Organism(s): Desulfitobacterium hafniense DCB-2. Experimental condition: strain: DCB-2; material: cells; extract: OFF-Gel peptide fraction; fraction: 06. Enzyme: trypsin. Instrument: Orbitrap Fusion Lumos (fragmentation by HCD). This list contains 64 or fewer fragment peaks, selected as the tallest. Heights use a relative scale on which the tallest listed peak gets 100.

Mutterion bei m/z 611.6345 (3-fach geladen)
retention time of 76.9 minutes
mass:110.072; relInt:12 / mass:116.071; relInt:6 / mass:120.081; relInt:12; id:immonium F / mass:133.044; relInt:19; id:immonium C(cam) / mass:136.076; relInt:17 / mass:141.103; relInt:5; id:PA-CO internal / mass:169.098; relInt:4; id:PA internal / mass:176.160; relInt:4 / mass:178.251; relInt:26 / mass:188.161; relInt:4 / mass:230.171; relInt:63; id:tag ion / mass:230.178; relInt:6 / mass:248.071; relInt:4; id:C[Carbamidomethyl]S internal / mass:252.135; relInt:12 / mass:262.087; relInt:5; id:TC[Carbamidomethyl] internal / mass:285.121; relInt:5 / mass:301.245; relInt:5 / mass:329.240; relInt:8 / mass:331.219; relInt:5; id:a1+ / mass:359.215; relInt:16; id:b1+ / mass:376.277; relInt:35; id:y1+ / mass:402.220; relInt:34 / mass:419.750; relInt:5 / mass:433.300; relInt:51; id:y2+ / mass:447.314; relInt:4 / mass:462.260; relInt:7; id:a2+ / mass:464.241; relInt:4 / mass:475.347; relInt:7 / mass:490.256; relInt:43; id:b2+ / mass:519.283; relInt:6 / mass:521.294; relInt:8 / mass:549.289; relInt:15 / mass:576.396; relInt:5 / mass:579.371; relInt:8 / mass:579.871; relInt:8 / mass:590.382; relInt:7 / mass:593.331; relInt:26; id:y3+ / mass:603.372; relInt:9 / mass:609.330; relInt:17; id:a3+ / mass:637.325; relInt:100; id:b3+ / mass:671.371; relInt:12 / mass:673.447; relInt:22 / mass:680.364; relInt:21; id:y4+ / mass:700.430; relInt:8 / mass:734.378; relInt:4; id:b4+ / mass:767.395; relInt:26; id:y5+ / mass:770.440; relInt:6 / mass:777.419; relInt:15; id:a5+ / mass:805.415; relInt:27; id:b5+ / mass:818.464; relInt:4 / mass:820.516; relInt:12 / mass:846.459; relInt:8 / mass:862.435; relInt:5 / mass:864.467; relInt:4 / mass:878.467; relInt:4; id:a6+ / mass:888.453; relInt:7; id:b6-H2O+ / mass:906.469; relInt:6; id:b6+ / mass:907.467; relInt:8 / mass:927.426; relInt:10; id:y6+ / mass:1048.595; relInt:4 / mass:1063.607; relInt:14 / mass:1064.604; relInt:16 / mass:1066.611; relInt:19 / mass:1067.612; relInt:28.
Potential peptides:
1. [TMT6plex]-EMFPATC[Carbamidomethyl]SSC[Carbamidomethyl]GK[TMT6plex] (confidence 99%)
Modifications: a TMT 6/10/11-plex tag on the N-terminus, carbamidomethylation on C7, carbamidomethylation on C10 and a TMT 6/10/11-plex tag on K12
Molecular formula: C71[13C]8H127N17[15N]2O24S3
Explained intensity: 58%
Cleavages seen: 11 of 11
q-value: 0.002
From protein: Uncharacterized protein (Dhaf_1141, B8FZX6)
Residues: 62-73
Observed mass: 1831.882 Da
Order not shown by the fragments: none